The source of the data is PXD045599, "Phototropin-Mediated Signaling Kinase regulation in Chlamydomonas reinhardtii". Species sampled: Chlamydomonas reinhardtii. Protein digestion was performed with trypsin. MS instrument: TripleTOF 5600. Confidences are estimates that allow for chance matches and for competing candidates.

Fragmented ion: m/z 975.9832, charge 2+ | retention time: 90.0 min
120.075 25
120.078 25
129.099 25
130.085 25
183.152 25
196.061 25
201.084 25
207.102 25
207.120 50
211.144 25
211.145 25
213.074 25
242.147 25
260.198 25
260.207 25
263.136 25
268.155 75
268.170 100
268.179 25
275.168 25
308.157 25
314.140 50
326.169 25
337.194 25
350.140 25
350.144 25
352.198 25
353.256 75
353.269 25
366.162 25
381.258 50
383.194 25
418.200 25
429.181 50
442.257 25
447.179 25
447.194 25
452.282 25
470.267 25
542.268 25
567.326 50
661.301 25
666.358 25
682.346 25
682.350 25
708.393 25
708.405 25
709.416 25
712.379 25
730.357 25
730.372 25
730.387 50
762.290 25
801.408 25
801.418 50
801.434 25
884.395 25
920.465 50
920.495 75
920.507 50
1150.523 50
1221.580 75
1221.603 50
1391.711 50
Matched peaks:
  260.20 y2+
  708.39 y6+
  920.47 y8+
  1150.52 y10+
  1221.58 y11+
  801.41 y15++
  350.14 b3+
  447.19 b4+
  730.37 b7+
  801.42 b8+
  130.09 y1-NH3+
  429.18 b4-H2O+
  542.27 b5-H2O+
  712.38 b7-H2O+
  383.19 int(DPLG)
  120.08 imm F
Call: SFDPLGLADDPDTFAELK - fairly high, 85%
Modified residues: none
Formula: C88H131N19O31
Precursor error: +13.3 ppm
Measured neutral mass: 1949.952 Da
Termini: one end was not made by the enzyme
Stretches of unproven order: S1-D3, L5-L7, P11-D12, T13-E16, L17-K18